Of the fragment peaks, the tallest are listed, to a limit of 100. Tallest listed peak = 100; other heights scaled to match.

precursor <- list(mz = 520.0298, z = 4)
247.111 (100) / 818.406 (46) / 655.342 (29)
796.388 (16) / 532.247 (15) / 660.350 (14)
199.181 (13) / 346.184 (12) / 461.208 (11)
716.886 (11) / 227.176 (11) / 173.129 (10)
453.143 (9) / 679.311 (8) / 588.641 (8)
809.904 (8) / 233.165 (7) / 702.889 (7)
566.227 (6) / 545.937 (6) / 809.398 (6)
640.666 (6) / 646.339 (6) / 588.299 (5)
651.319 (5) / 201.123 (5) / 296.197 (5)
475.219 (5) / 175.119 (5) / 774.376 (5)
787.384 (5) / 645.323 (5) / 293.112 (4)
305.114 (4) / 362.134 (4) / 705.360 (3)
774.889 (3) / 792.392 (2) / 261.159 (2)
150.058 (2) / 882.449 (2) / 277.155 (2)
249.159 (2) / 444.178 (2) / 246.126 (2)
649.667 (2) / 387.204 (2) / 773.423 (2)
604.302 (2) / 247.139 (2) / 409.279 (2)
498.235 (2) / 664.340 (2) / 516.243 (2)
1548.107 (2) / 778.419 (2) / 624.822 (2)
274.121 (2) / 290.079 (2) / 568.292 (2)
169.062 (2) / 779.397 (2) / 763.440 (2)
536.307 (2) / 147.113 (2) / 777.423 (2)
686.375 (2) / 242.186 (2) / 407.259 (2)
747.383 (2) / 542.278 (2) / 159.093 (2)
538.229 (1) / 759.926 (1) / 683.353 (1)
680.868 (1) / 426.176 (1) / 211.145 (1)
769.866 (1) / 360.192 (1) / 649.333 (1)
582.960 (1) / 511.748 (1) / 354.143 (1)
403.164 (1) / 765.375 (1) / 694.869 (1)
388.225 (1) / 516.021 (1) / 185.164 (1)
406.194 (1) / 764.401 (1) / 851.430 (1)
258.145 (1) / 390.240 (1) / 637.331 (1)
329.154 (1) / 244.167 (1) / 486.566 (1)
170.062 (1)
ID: ISLKPETTNLLALLADNGR, carrying a calcium ion in place of two protons (+37.947 Da) at an undetermined site
Confidence in the match: probable
Fragment ions: 175.119 -> y1, 346.184 -> y3, 461.208 -> y4, 532.247 -> y5, 645.323 -> y6, 686.375 -> y13++, 769.866 -> y14++, 818.406 -> y15++, 882.449 -> y16++, 588.641 -> y16+++, 655.342 -> y18+++, 201.123 -> b2, 511.748 -> b9++, 568.292 -> b10++, 624.822 -> b11++, 660.350 -> b12++, 716.886 -> b13++, 773.423 -> b14++, 329.154 -> y3-NH3, 444.178 -> y4-NH3, 809.398 -> y15-H2O++, 809.904 -> y15-NH3++, 296.197 -> b3-H2O, 173.129 -> a2

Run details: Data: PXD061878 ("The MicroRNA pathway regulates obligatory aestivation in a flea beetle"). The material is from Psylliodes chrysocephalus. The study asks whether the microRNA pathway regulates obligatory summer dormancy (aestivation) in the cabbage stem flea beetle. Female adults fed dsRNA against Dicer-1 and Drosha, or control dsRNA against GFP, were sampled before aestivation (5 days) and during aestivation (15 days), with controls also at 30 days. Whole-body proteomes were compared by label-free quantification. Experimental condition: material: whole body, adult females (pool of 4). Digestion of the proteins employed trypsin. Fragmentation was carried out by HCD, with Q Exactive as the instrument.